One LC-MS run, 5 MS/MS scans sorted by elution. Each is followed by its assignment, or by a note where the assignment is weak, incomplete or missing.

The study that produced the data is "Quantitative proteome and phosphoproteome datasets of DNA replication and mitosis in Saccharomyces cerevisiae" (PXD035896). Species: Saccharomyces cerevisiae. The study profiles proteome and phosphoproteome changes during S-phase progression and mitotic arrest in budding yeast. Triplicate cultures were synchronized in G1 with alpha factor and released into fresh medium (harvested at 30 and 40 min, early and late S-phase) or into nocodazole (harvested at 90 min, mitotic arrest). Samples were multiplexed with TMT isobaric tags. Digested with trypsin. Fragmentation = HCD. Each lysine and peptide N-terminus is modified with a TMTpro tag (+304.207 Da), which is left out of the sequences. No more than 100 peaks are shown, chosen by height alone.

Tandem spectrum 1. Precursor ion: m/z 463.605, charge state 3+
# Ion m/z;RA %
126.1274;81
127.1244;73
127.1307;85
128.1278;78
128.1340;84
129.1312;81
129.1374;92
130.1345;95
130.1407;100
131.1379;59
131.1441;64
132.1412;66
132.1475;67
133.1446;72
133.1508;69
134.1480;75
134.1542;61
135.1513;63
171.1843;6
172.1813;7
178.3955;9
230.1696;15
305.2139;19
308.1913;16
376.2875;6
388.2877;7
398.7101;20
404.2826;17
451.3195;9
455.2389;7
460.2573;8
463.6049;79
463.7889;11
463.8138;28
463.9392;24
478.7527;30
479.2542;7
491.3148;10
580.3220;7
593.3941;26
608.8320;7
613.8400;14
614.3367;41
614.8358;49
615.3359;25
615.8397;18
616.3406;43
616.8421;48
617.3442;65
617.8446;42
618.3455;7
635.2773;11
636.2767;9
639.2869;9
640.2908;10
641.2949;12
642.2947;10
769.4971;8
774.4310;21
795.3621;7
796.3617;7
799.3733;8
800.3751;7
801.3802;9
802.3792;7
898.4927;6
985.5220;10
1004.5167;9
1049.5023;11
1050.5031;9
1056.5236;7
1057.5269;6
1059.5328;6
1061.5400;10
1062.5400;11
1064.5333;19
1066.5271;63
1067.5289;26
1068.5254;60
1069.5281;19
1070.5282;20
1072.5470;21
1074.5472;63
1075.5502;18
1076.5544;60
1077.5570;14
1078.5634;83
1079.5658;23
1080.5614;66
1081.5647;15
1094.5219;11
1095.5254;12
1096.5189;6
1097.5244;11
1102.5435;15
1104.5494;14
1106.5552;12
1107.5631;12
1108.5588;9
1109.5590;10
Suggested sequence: no peptide assigned

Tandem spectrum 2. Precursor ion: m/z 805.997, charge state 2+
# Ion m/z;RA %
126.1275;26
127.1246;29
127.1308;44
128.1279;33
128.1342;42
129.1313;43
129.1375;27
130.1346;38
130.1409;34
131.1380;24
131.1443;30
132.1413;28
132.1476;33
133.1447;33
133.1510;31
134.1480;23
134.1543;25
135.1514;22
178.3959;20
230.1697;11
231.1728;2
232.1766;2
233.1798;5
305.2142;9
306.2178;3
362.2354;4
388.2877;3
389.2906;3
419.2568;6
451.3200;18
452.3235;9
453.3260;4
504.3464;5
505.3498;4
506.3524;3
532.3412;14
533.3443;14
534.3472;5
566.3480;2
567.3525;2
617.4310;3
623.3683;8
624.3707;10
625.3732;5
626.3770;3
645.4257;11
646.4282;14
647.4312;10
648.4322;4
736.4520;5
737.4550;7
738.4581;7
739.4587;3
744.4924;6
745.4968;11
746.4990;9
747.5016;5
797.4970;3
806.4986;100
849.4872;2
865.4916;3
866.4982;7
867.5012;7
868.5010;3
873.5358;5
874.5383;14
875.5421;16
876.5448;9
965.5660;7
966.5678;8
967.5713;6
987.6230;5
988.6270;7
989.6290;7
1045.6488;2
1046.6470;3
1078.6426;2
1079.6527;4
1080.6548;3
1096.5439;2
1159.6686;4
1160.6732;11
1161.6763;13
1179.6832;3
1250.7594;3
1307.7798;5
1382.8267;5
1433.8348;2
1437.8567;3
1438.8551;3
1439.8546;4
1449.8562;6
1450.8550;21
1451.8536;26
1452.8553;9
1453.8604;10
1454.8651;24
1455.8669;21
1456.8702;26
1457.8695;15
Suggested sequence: GGLIVELGDK picked at isotope +2 (prob. 0.99)
Modifications: only the fixed ones | Bonds covered: 9 of 9
Identified fragments:
126.1275	tag reporter
127.1246	tag reporter
127.1308	tag reporter
128.1279	tag reporter
128.1342	tag reporter
129.1313	tag reporter
129.1375	tag reporter
130.1346	tag reporter
130.1409	tag reporter
131.1380	tag reporter
131.1443	tag reporter
132.1413	tag reporter
132.1476	tag reporter
133.1447	tag reporter
133.1510	tag reporter
134.1480	tag reporter
134.1543	tag reporter
135.1514	tag reporter
305.2142	tag ion
306.2178	tag ion+i
362.2354	b1
419.2568	b2
451.3200	y1
452.3235	y1+i
453.3260	y1+2i
504.3464	a3
505.3498	a3+i
506.3524	a3+2i
532.3412	b3
533.3443	b3+i
534.3472	b3+2i
566.3480	y2
567.3525	y2+i
617.4310	a4
623.3683	y3
624.3707	y3+i
625.3732	y3+2i
626.3770	y3+3i
645.4257	b4
646.4282	b4+i
647.4312	b4+2i
648.4322	b4+3i
736.4520	y4
737.4550	y4+i
738.4581	y4+2i
739.4587	y4+3i
744.4924	b5
745.4968	b5+i
746.4990	b5+2i
747.5016	b5+3i
865.4916	y5
866.4982	y5+i
867.5012	y5+2i
868.5010	y5+3i
873.5358	b6
874.5383	b6+i
875.5421	b6+2i
876.5448	b6+3i

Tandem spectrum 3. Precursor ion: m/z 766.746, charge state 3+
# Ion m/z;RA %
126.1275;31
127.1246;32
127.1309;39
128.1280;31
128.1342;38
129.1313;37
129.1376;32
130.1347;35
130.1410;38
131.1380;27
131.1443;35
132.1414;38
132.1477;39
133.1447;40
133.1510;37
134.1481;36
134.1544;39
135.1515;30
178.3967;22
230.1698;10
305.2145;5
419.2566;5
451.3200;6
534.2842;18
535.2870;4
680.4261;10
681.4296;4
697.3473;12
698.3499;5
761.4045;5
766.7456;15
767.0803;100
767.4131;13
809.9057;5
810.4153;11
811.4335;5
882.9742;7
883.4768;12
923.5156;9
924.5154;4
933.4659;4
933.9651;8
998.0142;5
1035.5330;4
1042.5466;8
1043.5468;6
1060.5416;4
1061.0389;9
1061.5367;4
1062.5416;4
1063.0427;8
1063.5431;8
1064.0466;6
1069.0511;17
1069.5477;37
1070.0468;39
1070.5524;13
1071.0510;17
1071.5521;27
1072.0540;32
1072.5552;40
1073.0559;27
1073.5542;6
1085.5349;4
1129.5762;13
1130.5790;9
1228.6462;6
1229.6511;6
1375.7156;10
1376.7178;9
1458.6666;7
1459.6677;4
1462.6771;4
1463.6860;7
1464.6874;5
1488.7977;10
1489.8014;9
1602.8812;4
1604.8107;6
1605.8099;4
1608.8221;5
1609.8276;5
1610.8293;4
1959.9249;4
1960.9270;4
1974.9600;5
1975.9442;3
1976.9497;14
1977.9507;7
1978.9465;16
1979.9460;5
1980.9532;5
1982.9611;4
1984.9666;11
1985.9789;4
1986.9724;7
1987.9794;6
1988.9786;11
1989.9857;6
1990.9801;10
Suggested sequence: NDYIIFVSPQDTQK with a sodium ion in place of a proton (+21.982 Da) (unlocalised) (prob. 0.90)
Identified fragments:
126.1275	tag reporter
127.1246	tag reporter
127.1309	tag reporter
128.1280	tag reporter
128.1342	tag reporter
129.1313	tag reporter
129.1376	tag reporter
130.1347	tag reporter
130.1410	tag reporter
131.1380	tag reporter
131.1443	tag reporter
132.1414	tag reporter
132.1477	tag reporter
133.1447	tag reporter
133.1510	tag reporter
134.1481	tag reporter
134.1544	tag reporter
135.1515	tag reporter
305.2145	tag ion
419.2566	b1
451.3200	y1
534.2842	b2
535.2870	b2+i
680.4261	y3
681.4296	y3+i
697.3473	b3
698.3499	b3+i
766.7456	prec^3
882.9742	y12^2
883.4768	y12^2+i
923.5156	b5
924.5154	b5+i
1042.5466	y6
1043.5468	y6+i
1129.5762	y7
1130.5790	y7+i
1228.6462	y8
1229.6511	y8+i
1375.7156	y9
1376.7178	y9+i
1488.7977	y10
1489.8014	y10+i

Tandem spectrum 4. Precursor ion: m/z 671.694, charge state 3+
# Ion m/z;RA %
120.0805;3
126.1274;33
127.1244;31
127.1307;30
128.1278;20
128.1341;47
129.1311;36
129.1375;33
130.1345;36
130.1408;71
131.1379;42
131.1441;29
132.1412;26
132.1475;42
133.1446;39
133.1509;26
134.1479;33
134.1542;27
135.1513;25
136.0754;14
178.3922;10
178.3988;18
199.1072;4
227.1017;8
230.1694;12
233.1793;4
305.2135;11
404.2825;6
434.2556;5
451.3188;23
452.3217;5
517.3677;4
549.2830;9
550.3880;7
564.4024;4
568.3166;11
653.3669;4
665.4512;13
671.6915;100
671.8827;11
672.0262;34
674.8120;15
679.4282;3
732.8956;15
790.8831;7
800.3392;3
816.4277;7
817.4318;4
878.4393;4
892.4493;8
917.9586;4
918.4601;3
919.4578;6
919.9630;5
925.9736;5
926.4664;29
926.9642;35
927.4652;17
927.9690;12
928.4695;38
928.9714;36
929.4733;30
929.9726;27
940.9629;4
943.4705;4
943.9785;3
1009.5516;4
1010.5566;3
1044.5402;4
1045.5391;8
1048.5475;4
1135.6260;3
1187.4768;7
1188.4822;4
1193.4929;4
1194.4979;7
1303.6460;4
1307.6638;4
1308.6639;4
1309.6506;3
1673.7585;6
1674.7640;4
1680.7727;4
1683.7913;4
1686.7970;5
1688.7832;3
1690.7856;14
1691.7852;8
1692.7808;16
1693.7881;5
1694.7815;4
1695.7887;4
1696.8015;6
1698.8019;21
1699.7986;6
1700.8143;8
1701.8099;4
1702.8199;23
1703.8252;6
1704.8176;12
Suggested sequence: EDSIEGIYDTLK with a sodium ion in place of a proton (+21.982 Da) (unlocalised) (prob. 0.90)
Identified fragments:
126.1274	tag reporter
127.1244	tag reporter
127.1307	tag reporter
128.1278	tag reporter
128.1341	tag reporter
129.1311	tag reporter
129.1375	tag reporter
130.1345	tag reporter
130.1408	tag reporter
131.1379	tag reporter
131.1441	tag reporter
132.1412	tag reporter
132.1475	tag reporter
133.1446	tag reporter
133.1509	tag reporter
134.1479	tag reporter
134.1542	tag reporter
135.1513	tag reporter
136.0754	imm(Y)
305.2135	tag ion
434.2556	b1
451.3188	y1
452.3217	y1+i
549.2830	b2
564.4024	y2
568.3166	y7^2
665.4512	y3
671.6915	prec^3
672.0262	prec^3+i
732.8956	y10^2
878.4393	b5
1048.5475	b7
1135.6260	y7

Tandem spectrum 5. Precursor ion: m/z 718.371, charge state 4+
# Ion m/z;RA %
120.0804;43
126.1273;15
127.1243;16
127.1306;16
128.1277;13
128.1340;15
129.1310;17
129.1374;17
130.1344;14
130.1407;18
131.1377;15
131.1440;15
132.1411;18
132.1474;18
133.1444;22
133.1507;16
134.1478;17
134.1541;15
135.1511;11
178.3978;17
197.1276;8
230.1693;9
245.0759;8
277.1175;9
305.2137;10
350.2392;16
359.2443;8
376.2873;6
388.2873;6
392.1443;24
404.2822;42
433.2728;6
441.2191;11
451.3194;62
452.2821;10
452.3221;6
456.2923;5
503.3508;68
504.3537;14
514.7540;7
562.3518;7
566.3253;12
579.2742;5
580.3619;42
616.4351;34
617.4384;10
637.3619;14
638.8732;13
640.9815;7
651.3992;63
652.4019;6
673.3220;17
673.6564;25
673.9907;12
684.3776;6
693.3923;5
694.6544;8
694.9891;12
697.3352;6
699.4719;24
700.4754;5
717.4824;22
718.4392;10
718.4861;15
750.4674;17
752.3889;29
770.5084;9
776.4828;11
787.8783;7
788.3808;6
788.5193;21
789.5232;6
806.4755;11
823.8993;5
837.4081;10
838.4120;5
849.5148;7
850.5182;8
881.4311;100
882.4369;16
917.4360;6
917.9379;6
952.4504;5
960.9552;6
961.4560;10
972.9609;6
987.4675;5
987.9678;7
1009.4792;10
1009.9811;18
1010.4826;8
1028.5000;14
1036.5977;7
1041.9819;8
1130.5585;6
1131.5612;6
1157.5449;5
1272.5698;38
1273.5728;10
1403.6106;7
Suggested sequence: no confident match